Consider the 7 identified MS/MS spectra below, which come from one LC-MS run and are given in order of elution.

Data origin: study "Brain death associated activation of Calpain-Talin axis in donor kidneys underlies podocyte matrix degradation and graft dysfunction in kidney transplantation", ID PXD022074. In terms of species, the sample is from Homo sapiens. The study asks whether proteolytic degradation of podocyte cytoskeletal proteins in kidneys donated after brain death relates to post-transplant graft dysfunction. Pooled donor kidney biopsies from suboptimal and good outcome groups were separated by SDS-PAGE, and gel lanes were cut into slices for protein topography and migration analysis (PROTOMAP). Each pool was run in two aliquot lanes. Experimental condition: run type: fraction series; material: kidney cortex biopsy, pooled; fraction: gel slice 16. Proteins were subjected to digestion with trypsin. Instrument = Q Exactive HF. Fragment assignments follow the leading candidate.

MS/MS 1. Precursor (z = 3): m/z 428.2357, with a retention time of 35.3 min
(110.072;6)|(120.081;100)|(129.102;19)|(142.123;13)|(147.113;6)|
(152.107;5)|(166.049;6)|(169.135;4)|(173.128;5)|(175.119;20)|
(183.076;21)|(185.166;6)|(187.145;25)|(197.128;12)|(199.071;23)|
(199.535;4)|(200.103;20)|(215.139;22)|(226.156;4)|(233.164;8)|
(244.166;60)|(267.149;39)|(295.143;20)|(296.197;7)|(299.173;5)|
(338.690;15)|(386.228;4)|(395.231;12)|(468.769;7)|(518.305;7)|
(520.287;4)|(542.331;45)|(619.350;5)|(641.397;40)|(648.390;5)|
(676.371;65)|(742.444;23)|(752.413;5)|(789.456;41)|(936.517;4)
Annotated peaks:
immonium F 120.081
y1 175.119
b2-NH3 183.076
b2 200.103
int FF-CO 267.149
int FF 295.143
y6++ 338.690
y7-H2O++ 386.228
y7++ 395.231
y8++ 468.769
y4 518.305
y5 619.350
y6 676.371
y7 789.456
y8 936.517
Putative peptide: AQFFLGTTNKR, probability 0.99
Precursor error: +1.8 ppm | Bonds covered: 7 of 10 | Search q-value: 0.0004 | Protein match: Armadillo repeat-containing protein 1 (ARMC1, Q9NVT9) | Order not shown by the fragments: A1-Q2, T8-K10

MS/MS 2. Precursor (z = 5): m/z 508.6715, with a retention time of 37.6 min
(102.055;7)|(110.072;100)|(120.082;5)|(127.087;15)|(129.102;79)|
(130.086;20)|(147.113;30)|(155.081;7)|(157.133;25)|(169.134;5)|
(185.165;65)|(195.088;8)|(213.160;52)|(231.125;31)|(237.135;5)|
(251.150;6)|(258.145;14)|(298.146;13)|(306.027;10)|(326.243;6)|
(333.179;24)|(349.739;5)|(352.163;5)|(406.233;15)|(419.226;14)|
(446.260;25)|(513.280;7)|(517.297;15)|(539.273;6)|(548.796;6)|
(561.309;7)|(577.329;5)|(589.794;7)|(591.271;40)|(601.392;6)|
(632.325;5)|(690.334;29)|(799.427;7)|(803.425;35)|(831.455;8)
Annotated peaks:
immonium E 102.055
immonium H 110.072
y1-H2O 129.102
y1-NH3 130.086
y1 147.113
b5-H2O++ 251.150
y2-H2O 258.145
y3 333.179
int HVD 352.163
y4 446.260
y5 517.297
y10++ 539.273
b11++ 577.329
y11++ 589.794
b18+++ 632.325
Putative peptide: KHGPVGLLHVDAHTDTTDKALGEK, probability 0.90
Precursor error: +0.8 ppm | Bonds covered: 8 of 23 | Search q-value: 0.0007 | Protein match: Guanidino acid hydrolase, mitochondrial (AGMAT, Q9BSE5) | Order not shown by the fragments: K1-D11, A12-H13, D15-D18, G22-E23

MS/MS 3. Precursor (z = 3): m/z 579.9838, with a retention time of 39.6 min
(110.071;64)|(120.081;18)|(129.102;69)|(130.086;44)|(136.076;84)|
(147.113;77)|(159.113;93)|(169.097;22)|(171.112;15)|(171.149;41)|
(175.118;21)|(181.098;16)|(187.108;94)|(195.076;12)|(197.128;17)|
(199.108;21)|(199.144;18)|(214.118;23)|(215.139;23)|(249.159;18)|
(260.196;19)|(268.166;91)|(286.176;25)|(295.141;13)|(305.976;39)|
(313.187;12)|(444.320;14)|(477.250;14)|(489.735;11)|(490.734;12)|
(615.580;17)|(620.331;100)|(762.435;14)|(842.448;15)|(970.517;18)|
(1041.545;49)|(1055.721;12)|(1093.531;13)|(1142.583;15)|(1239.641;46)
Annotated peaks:
immonium H 110.071
y1-H2O 129.102
y1-NH3 130.086
y1 147.113
a2 159.113
b2-H2O 169.097
int PT-CO 171.112
int VV-CO 171.149
int PT-H2O 181.098
b2 187.108
int PT 199.108
int VV 199.144
int VN 214.118
y2 260.196
b3-H2O 268.166
b3 286.176
int VVN 313.187
y4 444.320
y8-NH3++ 477.250
y11++ 620.331
y7 842.448
y8 970.517
y9 1041.545
y10 1142.583
y11 1239.641
Putative peptide: VSVVNPTAQC(cam)THALLK, probability 0.99
Precursor error: +3.0 ppm | Bonds covered: 10 of 15 | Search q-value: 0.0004 | Protein match: Glypican-4 (GPC4, O75487) | Order not shown by the fragments: V1-S2, V4-N5, C10-H12, A13-L14

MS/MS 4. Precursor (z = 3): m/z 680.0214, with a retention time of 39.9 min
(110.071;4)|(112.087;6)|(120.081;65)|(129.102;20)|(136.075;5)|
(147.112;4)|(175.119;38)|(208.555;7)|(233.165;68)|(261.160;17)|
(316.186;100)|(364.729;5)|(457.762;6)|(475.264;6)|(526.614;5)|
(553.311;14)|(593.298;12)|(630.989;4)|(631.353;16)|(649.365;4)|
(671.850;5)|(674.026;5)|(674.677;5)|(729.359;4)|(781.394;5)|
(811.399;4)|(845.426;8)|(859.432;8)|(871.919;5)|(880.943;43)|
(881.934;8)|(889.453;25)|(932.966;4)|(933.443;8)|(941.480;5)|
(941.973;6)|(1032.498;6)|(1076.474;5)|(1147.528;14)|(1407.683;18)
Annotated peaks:
immonium R-NH3 112.087
immonium F 120.081
y1 175.119
a2 233.165
b2 261.160
y6++ 316.186
y10++ 553.311
prec-H2O+++ 674.026
y7-NH3 729.359
b16-H2O++ 845.426
y16-NH3++ 880.943
y16++ 889.453
b8 933.443
b9 1032.498
b12 1407.683
Putative peptide: FIAENSRDVFIDSGGVRR, probability 0.90
Precursor error: +1.6 ppm | Bonds covered: 5 of 17 | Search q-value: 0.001 | Protein match: Queuosine 5'-phosphate N-glycosylase/hydrolase (QNG1, Q5T6V5) | Order not shown by the fragments: F1-I2, A3-D8, F10-D12, S13-R17

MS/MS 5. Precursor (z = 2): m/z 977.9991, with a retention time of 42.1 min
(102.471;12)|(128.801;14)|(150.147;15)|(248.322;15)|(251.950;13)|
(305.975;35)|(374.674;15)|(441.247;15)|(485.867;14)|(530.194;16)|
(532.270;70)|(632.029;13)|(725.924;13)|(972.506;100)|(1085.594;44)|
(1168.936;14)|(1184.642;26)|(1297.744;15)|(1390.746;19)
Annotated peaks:
int PSKQ 441.247
b5 530.194
y5 532.270
y9 972.506
y10 1085.594
y11 1184.642
y12 1297.744
Putative peptide: APDMDQLVLPSKQPSSNK, probability 0.90
Precursor error: +0.3 ppm | Bonds covered: 6 of 17 | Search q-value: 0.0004 | Protein match: Mitochondrial amidoxime reducing component 2 (MTARC2, Q969Z3) | Order not shown by the fragments: A1-D5, P10-Q13, P14-K18

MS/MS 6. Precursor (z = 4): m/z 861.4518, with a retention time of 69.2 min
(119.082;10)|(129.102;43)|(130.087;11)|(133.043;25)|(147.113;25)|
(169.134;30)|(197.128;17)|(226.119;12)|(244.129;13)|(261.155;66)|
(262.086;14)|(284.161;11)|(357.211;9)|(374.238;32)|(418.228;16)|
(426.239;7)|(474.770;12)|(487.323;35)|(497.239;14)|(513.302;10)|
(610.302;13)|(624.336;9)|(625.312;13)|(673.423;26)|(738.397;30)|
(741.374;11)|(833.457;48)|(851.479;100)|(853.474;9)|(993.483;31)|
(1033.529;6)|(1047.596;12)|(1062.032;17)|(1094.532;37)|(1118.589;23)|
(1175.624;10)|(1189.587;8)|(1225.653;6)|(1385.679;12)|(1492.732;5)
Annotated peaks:
y1-H2O 129.102
y1-NH3 130.087
immonium C(cam) 133.043
y1 147.113
int PV-CO 169.134
int PV 197.128
y2-NH3 244.129
y2 261.155
int TC(cam) 262.086
int PVS 284.161
b3 357.211
y3 374.238
b7++ 426.239
b8++ 474.770
y4 487.323
y8++ 497.239
b11-H2O++ 624.336
b5 625.312
y6 673.423
b6 738.397
b13++ 741.374
y7 833.457
b7 851.479
y8 993.483
b18++ 1033.529
b9 1047.596
b19++ 1062.032
y9 1094.532
b20++ 1118.589
y10-H2O 1189.587
b22++ 1225.653
b24++ 1385.679
y13 1492.732
Putative peptide: LKDHMLIPVSMSELEKVDGLLTC(cam)C(cam)SVLINK, probability 0.99
Precursor error: +1.1 ppm | Bonds covered: 19 of 29 | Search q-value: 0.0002 | Protein match: N(G),N(G)-dimethylarginine dimethylaminohydrolase 1 (DDAH1, O94760) | Order not shown by the fragments: L1-D3, H4-M5, S10-E13, L14-V17, S25-V26

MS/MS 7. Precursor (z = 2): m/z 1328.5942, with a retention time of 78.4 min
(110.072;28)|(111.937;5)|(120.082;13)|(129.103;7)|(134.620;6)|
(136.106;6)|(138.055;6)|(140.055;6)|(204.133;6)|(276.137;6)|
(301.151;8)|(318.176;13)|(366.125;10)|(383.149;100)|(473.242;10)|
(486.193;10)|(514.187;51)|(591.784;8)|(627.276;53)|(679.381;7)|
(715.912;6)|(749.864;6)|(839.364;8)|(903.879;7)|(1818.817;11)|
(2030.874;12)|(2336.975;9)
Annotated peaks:
immonium H 110.072
immonium F 120.082
y1-H2O 129.103
y2 204.133
y3-NH3 301.151
y3 318.176
b3-NH3 366.125
b3 383.149
a4 486.193
b4 514.187
b5 627.276
y6 679.381
b7 839.364
Putative peptide: MNHMLPDPGTWEEYFETFINGK, probability 0.90
Precursor error: -1.3 ppm | Bonds covered: 7 of 21 | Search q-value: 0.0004 | Protein match: Sulfotransferase 1C2 (SULT1C2, O00338) | Order not shown by the fragments: M1-H3, P6-D7, P8-E16, T17-I19, G21-K22